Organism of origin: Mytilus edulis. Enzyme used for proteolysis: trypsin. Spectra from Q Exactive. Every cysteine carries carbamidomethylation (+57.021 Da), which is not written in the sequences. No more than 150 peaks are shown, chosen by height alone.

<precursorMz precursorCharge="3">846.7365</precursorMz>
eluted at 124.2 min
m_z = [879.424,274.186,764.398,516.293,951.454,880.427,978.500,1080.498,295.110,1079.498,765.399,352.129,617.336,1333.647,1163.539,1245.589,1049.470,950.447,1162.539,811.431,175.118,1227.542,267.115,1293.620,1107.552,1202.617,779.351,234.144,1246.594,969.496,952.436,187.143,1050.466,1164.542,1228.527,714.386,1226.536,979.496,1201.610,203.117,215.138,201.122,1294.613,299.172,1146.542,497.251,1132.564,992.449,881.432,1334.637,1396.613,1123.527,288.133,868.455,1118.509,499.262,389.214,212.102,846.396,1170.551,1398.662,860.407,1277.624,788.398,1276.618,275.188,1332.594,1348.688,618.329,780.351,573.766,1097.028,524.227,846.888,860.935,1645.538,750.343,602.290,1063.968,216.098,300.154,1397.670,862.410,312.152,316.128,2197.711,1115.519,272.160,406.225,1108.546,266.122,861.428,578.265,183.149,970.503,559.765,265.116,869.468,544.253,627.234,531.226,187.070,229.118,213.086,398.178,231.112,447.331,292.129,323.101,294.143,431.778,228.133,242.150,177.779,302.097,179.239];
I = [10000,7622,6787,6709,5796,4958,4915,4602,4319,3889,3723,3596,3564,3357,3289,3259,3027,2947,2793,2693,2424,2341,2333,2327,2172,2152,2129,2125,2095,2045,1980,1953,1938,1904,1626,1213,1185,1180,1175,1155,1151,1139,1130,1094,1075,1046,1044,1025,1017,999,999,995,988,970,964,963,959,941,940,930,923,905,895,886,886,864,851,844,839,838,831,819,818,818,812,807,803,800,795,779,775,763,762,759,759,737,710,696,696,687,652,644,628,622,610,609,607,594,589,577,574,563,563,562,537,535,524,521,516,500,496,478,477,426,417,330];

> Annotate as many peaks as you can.
y1 = 175.12, y4 = 516.29, y5 = 617.34, y6 = 764.40, y7 = 879.42, y8 = 978.50, y9 = 1107.55, y10 = 1293.62, b4 = 497.25, b9 = 992.45, b10 = 1049.47, b11 = 1146.54, b11(2+) = 573.77, b12 = 1245.59, y4-NH3 = 499.26, y7-NH3 = 862.41, y10-NH3 = 1276.62, y20-H2O(2+) = 1162.54, b17-H2O(2+) = 952.44, y6+i = 765.40, y7+i = 880.43, y7+2i = 881.43, y8+i = 979.50, b10+i = 1050.47, y9+i = 1108.55, b12+i = 1246.59, y10-NH3+i = 1277.62, y10+i = 1294.61

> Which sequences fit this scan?
VPYHPEGPDGPVWEVDFTPPFR, probability 99%